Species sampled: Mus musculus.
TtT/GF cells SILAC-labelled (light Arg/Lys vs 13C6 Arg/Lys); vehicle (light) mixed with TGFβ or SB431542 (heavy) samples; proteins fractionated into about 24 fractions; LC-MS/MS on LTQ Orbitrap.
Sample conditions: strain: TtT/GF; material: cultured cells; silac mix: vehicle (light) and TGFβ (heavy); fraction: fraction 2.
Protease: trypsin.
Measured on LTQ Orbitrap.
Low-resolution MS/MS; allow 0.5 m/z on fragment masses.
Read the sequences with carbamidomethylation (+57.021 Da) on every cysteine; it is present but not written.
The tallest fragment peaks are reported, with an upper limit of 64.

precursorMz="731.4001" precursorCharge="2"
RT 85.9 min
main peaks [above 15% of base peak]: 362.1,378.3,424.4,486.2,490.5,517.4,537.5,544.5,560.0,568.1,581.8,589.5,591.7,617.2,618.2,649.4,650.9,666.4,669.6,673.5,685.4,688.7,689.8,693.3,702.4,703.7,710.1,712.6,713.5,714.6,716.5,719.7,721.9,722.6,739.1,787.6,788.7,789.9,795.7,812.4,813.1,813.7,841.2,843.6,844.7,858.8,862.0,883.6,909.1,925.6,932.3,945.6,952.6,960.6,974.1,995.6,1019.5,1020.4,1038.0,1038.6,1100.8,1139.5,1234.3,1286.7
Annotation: 424.4: y4, 537.5: y5 +I, 813.7: y7 +YL, 1100.8: y10 +SEA, 362.1: b3 +DFV, 649.4: b6 +SEA, 812.4: b7 +Y, 925.6: b8 +L, 1038.6: b9 +I, 995.6: y9-H2O, 722.6: precursor-H2O²⁺
Likeliest peptide: DFVSEAYLITLGK[Label:13C(6)]
Conf.: tentative, 50%
Other candidates: DFVSEAYLLTLGK[Label:13C(6)], tentative, 50%